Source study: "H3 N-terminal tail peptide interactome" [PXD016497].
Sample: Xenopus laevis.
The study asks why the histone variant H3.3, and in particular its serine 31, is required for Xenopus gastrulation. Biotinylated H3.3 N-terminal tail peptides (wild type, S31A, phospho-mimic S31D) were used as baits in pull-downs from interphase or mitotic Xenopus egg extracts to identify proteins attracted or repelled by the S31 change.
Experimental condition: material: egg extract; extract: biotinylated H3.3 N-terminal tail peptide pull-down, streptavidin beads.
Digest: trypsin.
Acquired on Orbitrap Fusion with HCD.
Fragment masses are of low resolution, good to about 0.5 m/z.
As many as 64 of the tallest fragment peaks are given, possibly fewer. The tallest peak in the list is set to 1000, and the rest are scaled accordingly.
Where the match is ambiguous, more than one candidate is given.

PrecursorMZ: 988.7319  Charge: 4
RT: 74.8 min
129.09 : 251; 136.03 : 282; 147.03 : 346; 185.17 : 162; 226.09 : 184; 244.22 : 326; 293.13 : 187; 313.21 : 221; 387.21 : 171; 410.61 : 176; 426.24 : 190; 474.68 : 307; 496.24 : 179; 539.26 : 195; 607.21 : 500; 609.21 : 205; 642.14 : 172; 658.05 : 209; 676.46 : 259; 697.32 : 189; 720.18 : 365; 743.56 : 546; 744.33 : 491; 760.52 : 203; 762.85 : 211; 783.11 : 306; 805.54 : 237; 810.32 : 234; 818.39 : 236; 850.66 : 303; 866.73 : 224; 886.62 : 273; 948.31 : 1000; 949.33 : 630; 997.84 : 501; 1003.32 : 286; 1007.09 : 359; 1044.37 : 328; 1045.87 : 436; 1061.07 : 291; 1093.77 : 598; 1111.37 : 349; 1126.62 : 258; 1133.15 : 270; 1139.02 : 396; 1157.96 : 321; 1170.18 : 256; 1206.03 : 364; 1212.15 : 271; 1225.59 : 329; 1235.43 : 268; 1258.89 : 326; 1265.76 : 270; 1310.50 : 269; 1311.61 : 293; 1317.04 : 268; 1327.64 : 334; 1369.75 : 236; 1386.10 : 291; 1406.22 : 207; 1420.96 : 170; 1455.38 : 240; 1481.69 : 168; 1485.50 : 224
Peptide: LALQLHPDRNPDDPNAQDKFQDLGAAYEVLSDEEK
Confidence: 99%
Modified residues: none
Calculated mass: 3950.8923 Da
Mass error: +1.6 ppm
Intensity explained: 36%
Cleavages seen: 13 of 34
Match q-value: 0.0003
Residues whose order the peaks leave open: L1-Q4, H6-P7, D8-D13, P14-F20, D22-L23, G24-A25, E28-V29, S31-E34
Interpreted peaks: 136.03 immonium Y, 147.03 y1, 387.21 b7 2+, 426.24 b4, 474.68 y8 2+, 539.26 b5, 607.21 y5, 720.18 y6, 743.56 b13 2+, 762.85 b20 3+, 805.54 b21 3+, 948.31 y8, 949.33 y8 isotope, 1061.07 b19-H2O 2+, 1111.37 y9, 1235.43 y11-H2O, 1310.50 y12, 1386.10 b25 2+, 1420.96 b26 2+, 1485.50 b13